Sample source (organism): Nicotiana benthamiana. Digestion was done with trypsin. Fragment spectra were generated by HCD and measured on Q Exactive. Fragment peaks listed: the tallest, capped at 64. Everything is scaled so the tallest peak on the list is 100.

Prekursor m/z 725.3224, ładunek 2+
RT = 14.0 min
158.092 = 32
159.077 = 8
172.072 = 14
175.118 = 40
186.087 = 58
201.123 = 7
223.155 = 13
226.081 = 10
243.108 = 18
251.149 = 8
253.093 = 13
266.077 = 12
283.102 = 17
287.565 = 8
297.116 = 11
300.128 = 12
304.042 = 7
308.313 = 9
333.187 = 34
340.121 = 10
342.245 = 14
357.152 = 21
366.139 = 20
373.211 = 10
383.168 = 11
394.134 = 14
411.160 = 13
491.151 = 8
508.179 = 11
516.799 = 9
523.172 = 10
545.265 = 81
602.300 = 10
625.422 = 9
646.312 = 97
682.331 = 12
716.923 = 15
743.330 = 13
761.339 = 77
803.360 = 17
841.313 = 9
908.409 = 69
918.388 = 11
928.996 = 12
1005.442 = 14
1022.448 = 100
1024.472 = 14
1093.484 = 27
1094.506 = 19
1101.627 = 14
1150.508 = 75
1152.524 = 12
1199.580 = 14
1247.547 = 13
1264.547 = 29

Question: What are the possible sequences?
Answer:
1) NANGANFDTPDSAR | 0.99

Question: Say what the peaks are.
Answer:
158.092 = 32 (a2)
159.077 = 8 (int. SA)
172.072 = 14 (int. NG)
175.118 = 40 (y1)
186.087 = 58 (b2)
201.123 = 7 (unknown)
223.155 = 13 (unknown)
226.081 = 10 (unknown)
243.108 = 18 (int. ANG)
251.149 = 8 (unknown)
253.093 = 13 (unknown)
266.077 = 12 (unknown)
283.102 = 17 (b3-NH3)
287.565 = 8 (unknown)
297.116 = 11 (unknown)
300.128 = 12 (b3)
304.042 = 7 (unknown)
308.313 = 9 (unknown)
333.187 = 34 (y3)
340.121 = 10 (b4-NH3)
342.245 = 14 (unknown)
357.152 = 21 (b4)
366.139 = 20 (unknown)
373.211 = 10 (unknown)
383.168 = 11 (unknown)
394.134 = 14 (unknown)
411.160 = 13 (b5-NH3)
491.151 = 8 (unknown)
508.179 = 11 (unknown)
516.799 = 9 (unknown)
523.172 = 10 (unknown)
545.265 = 81 (y5)
602.300 = 10 (unknown)
625.422 = 9 (unknown)
646.312 = 97 (y6)
682.331 = 12 (unknown)
716.923 = 15 (unknown)
743.330 = 13 (y7-H2O)
761.339 = 77 (y7)
803.360 = 17 (unknown)
841.313 = 9 (unknown)
908.409 = 69 (y8)
918.388 = 11 (unknown)
928.996 = 12 (unknown)
1005.442 = 14 (unknown)
1022.448 = 100 (y9)
1024.472 = 14 (unknown)
1093.484 = 27 (y10)
1094.506 = 19 (unknown)
1101.627 = 14 (unknown)
1150.508 = 75 (y11)
1152.524 = 12 (unknown)
1199.580 = 14 (unknown)
1247.547 = 13 (unknown)
1264.547 = 29 (y12)

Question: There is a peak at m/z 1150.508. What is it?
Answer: m/z 1150.508: y11, the last 11 residues (GANFDTPDSAR), charge 1+.

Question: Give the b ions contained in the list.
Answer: b2, b3 and b4.

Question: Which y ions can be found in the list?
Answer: y1, y3, y5, y6, y7, y8, y9, y10, y11 and y12.